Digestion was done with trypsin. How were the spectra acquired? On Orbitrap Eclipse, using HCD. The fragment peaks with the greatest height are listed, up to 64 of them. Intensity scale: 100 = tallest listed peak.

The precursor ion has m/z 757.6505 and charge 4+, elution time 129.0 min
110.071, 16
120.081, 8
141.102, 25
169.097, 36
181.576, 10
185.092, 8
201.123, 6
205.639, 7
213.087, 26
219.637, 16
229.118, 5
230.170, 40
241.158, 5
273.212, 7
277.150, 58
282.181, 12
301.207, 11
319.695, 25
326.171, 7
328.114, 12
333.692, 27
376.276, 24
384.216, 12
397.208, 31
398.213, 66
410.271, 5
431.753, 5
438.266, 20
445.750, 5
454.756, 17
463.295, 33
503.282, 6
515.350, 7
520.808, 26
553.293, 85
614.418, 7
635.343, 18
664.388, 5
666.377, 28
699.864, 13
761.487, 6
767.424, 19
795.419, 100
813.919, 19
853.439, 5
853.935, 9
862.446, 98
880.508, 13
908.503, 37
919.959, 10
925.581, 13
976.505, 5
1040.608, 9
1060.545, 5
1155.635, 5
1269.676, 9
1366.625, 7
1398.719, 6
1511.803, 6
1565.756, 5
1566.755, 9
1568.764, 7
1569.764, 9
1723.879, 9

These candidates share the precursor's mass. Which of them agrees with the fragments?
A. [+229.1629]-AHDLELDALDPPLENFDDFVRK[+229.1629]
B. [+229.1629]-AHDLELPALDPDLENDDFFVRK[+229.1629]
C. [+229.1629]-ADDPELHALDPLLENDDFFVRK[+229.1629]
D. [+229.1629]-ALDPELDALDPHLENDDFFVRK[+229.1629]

Candidate B, [+229.1629]-AHDLELPALDPDLENDDFFVRK[+229.1629].

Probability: 99%
Interpreted peaks: 376.28 [y1+], 925.58 [y5+], 463.30 [y5++], 1040.61 [y6+], 520.81 [y6++], 1155.64 [y7+], 1269.68 [y8+], 635.34 [y8++], 1398.72 [y9+], 699.86 [y9++], 1511.80 [y10+], 813.92 [y11++], 1723.88 [y12+], 862.45 [y12++], 919.96 [y13++], 976.51 [y14++], 1060.55 [y16++], 301.21 [b1+], 438.27 [b2+], 219.64 [b2++], 553.29 [b3+], 277.15 [b3++], 666.38 [b4+], 333.69 [b4++], 795.42 [b5+], 398.21 [b5++], 908.50 [b6+], 454.76 [b6++], 503.28 [b7++], 515.35 [y2-NH3+], 614.42 [y3-NH3+], 761.49 [y4-NH3+], 853.44 [y12-H2O++], 853.94 [y12-NH3++], 445.75 [b6-H2O++], 273.21 [a1+], 410.27 [a2+], 767.42 [a5+], 880.51 [a6+], 141.10 [PA-CO internal], 169.10 [PA internal], 185.09 [DP-CO internal], 201.12 [DL-CO internal], 213.09 [DP internal], 229.12 [DL internal], 282.18 [LPA internal], 326.17 [LDP internal], 328.11 [DPD internal], 397.21 [PALD internal], 110.07 [imm H], 120.08 [imm F], 230.17 [tag ion]